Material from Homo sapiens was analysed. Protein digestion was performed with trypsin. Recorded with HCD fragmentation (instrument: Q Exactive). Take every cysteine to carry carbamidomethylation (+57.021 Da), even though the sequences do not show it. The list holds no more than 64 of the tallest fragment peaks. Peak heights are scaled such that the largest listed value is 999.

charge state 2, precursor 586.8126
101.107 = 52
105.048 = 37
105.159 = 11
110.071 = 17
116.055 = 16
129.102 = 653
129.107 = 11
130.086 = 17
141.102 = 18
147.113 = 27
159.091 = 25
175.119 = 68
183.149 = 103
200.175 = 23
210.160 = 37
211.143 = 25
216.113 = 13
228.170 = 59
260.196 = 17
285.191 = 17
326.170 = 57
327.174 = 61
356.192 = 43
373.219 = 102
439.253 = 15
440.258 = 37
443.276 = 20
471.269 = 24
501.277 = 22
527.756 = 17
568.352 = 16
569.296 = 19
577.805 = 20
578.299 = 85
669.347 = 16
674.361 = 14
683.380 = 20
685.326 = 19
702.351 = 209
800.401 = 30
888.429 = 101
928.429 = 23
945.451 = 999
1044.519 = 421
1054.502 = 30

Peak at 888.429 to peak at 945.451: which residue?
Subtraction gives 57.022, which matches the residue mass of glycine (G) (57.021).

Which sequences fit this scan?
  KVGWNSQPTR [99%]

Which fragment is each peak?
101.11 (a1) | 159.09 (Imm-W) | 175.12 (y1) | 200.18 (a2) | 210.16 (b2-H2O) | 211.14 (b2-NH3) | 228.17 (b2) | 285.19 (b3) | 356.19 (y3-NH3) | 373.22 (y3) | 443.28 (a4) | 471.27 (b4) | 501.28 (y4) | 577.81 (parent-H2O^2) | 578.30 (parent-NH3^2) | 685.33 (y6-NH3) | 702.35 (y6) | 800.40 (b7) | 888.43 (y7) | 928.43 (y8-NH3) | 945.45 (y8) | 1044.52 (y9)